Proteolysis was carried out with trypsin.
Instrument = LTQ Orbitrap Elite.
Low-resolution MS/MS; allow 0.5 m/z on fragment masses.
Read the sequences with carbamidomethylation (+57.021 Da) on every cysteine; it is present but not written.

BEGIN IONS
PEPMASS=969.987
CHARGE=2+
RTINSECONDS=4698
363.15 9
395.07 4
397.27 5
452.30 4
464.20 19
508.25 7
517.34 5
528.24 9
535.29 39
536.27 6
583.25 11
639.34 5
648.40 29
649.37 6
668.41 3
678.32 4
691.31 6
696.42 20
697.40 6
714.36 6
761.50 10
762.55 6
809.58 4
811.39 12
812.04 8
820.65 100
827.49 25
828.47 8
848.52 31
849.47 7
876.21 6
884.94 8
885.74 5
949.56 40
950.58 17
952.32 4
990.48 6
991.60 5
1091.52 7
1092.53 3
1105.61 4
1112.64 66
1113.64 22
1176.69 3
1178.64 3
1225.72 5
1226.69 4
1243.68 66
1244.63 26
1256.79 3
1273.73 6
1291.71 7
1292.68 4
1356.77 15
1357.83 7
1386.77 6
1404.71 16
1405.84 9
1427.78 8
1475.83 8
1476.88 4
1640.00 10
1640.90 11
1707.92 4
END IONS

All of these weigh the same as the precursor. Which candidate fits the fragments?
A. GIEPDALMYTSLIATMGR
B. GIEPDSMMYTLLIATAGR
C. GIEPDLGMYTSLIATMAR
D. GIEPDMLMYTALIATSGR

A, that is, GIEPDALMYTSLIATMGR.

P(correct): 99%
Interpreted peaks: {"y3": 363.15, "y4": 464.20, "y5": 535.29, "y6": 648.40, "y7": 761.50, "y8": 848.52, "y9": 949.56, "y10": 1112.64, "y11": 1243.68, "y12": 1356.77, "y13": 1427.78, "y13²⁺": 714.36, "y15": 1640.00, "y15²⁺": 820.65, "y16²⁺": 884.94, "b4": 397.27, "b6": 583.25, "b7": 696.42, "b8": 827.49, "b9": 990.48, "b10": 1091.52, "b11": 1178.64, "b12": 1291.71, "b13": 1404.71, "b14": 1475.83, "b16": 1707.92, "y5-H2O": 517.34, "y11-H2O": 1225.72, "y15-H2O²⁺": 811.39, "b7-H2O": 678.32, "b8-H2O": 809.58, "b12-H2O": 1273.73, "b13-H2O": 1386.77, "a7": 668.41, "y5 isotope": 536.27, "y6 isotope": 649.37, "b7 isotope": 697.40, "y7 isotope": 762.55, "b8 isotope": 828.47, "y8 isotope": 849.47, "y9 isotope": 950.58, "b9 isotope": 991.60, "b10 isotope": 1092.53, "y10 isotope": 1113.64, "y11 isotope": 1244.63, "b12 isotope": 1292.68, "y12 isotope": 1357.83, "b13 isotope": 1405.84, "b14 isotope": 1476.88, "y15 isotope": 1640.90}